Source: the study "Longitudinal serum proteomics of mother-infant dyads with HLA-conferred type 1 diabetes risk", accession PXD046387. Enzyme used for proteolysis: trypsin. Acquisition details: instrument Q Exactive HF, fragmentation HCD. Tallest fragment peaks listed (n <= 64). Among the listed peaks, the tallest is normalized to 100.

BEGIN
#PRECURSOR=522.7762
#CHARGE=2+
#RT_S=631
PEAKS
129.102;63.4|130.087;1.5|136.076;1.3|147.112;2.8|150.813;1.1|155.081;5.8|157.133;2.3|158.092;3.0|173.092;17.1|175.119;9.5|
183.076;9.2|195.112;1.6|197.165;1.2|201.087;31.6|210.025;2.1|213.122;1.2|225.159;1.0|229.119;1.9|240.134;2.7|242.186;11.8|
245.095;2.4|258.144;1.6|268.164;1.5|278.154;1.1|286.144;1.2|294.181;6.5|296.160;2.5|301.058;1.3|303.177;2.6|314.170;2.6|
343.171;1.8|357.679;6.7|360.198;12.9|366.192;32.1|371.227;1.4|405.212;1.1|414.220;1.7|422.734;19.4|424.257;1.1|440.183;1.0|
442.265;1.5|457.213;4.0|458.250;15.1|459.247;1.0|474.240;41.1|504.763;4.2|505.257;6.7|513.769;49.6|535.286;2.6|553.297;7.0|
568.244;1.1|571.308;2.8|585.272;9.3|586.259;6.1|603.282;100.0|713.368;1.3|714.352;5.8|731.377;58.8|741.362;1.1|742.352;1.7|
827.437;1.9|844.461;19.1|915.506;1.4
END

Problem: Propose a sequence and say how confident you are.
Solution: EALKENGGAR (confidence 99%)

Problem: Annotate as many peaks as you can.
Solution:
ion	m/z
y1-NH3	158.09
a2	173.09
y1	175.12
b2-H2O	183.08
b2	201.09
int(KE-H2O)	240.13
int(LK)	242.19
int(KE)	258.14
b3-H2O	296.16
y3	303.18
b3	314.17
y4-NH3	343.17
y7-NH3++	357.68
y4	360.20
y7++	366.19
int(LKE)	371.23
y8-NH3++	414.22
y8++	422.73
b4-H2O	424.26
b4	442.27
y5-NH3	457.21
y9++	458.25
y5	474.24
precursor-H2O++	513.77
b5-H2O	553.30
b5	571.31
y6-H2O	585.27
y6-NH3	586.26
y6	603.28
y7-H2O	713.37
y7-NH3	714.35
y7	731.38
y8-NH3	827.44
y8	844.46
y9	915.51